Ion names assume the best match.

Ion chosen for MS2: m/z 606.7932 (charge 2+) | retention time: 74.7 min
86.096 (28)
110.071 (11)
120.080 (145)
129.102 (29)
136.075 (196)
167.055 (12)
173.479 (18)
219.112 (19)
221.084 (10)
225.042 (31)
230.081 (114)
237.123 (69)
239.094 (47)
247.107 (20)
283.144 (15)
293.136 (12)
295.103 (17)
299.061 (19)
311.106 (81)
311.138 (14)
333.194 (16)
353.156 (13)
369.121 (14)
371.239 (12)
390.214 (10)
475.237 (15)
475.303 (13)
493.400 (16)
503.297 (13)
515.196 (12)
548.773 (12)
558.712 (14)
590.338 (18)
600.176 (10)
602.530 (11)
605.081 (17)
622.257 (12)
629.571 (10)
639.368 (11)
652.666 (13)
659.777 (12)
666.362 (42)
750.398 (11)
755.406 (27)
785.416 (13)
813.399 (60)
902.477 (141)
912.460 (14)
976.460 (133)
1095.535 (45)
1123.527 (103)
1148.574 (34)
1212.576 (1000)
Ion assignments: 86.096 -> imm. L/I, 120.080 -> imm. F, 136.075 -> imm. Y, 219.112 -> y2-H2O, 237.123 -> y2, 247.107 -> b2-CH4SO, 311.106 -> b2, 333.194 -> internal FGK, 390.214 -> internal FGKG, 515.196 -> b4, 755.406 -> y7, 813.399 -> b7, 902.477 -> y8, 912.460 -> b8-CH4SO, 976.460 -> b8, 1095.535 -> a9, 1123.527 -> b9, 1212.576 -> precursor
Match: YM[Oxidation]FGKGIYFA, probability 0.99
Formula: C60H81N11O14S
Monoisotopic mass: 1211.5685 Da
Mass error: +2.7 ppm
Matched intensity: 76%
Backbone bonds with an ion: 6 of 9
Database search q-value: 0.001
Neutral mass: 1211.572 Da
Order not shown by the fragments: Y1-M2, K5-I7

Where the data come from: The sample material stems from Homo sapiens. The sample: run type: fraction series; strain: SK-N-MC expressing HLA-A*02:01; material: cells; health: Ewing sarcoma; treatment: untreated; extract: HLA class I peptides (bb7.2 immunoprecipitation); fraction: 2. There was no protease digestion in this experiment. Data acquired on Orbitrap Fusion.